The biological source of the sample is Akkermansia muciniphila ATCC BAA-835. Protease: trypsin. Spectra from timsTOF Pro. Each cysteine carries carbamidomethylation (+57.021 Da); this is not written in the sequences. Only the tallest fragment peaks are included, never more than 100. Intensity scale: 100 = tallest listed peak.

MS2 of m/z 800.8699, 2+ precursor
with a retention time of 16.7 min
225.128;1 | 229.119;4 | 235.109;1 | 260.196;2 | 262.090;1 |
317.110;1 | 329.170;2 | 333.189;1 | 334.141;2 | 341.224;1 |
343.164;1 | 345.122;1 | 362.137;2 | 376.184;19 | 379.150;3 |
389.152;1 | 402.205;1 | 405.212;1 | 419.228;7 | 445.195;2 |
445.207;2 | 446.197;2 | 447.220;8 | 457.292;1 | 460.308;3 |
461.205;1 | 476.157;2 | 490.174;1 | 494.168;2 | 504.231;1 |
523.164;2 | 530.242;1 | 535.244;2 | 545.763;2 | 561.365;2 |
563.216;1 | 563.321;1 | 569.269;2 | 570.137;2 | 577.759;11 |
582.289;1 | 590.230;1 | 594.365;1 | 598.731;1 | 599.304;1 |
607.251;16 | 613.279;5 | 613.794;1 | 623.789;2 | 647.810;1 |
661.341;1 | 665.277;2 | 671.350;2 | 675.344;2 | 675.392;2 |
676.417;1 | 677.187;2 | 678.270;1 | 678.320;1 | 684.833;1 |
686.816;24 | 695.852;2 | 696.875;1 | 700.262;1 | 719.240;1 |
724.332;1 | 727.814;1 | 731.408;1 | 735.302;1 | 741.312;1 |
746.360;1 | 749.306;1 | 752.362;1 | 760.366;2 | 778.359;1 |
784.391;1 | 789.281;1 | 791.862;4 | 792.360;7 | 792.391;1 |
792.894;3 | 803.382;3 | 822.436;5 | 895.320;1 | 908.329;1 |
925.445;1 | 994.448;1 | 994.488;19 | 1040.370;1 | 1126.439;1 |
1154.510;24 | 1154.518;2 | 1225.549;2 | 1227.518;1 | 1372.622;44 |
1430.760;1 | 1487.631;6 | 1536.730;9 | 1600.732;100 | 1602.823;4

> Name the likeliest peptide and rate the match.
LDFACGDM[+15.9949]NTSIIK (99%)

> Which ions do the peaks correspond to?
b2 229.119
y2 260.196
int DFA 334.141
b3 376.184
a4 419.228
b4 447.220
y4 460.308
int DFAC 494.168
y10-CH4SO++ 545.763
y5 561.365
y10++ 577.759
b5 607.251
y11++ 613.279
y6 675.392
y12++ 686.816
precursor-H2O++ 791.862
precursor-NH3++ 792.360
y7 822.436
b8-H2O 908.329
y9 994.488
b9 1040.370
y10 1154.518
y11 1225.549
y12 1372.622
y13 1487.631
precursor 1600.732